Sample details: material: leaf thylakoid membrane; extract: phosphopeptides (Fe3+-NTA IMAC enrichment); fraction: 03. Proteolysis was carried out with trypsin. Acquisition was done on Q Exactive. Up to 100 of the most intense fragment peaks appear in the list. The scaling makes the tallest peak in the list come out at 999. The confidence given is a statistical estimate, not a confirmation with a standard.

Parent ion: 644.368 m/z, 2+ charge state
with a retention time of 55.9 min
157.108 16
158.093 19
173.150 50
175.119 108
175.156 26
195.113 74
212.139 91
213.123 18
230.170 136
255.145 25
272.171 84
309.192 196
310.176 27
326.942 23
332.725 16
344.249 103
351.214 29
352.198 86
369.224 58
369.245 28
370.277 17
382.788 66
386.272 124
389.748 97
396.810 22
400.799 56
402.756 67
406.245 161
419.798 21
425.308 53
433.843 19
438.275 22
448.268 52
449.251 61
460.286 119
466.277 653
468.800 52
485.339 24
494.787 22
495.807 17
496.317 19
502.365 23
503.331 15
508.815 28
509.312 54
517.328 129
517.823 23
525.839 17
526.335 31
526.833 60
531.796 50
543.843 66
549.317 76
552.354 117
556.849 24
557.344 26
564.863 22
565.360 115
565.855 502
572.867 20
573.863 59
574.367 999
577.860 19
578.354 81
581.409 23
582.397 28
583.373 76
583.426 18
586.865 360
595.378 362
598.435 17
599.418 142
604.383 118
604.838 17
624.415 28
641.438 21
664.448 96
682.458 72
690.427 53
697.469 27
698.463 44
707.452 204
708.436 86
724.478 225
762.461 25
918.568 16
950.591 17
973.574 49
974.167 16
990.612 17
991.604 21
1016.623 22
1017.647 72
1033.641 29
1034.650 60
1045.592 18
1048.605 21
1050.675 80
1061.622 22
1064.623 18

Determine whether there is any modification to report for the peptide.
Yes, modified as follows: a TMT 6/10/11-plex tag on the N-terminus and phosphorylation on T4.

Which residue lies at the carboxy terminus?
Arginine (R).

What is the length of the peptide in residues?
Residues: 8.

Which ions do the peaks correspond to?
ion	m/z
y1 +R	175.12
y2 +P	272.17
y3 +P	369.22
y4 +P	466.28
b1 +[TMT6plex]-R	386.27
b2 +V	485.34
b3 +R	641.44
y1-H2O	157.11
y1-NH3	158.09
y2-NH3	255.15
y3-H2O	351.21
y3-NH3	352.20
y4-H2O	448.27
y4-NH3	449.25
y5-H3PO4	549.32
b3-NH3	624.42
b4-H3PO4	724.48
precursor-H3PO4++	595.38
tag ion	230.17

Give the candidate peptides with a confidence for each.
[TMT6plex]-RVRT[Phospho]PPPR (prob. 99%)

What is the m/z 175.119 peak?
What appears at m/z 175.119 is y1, namely the last residue (R), charge 1+.

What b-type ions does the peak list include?
b1, b2 and b3.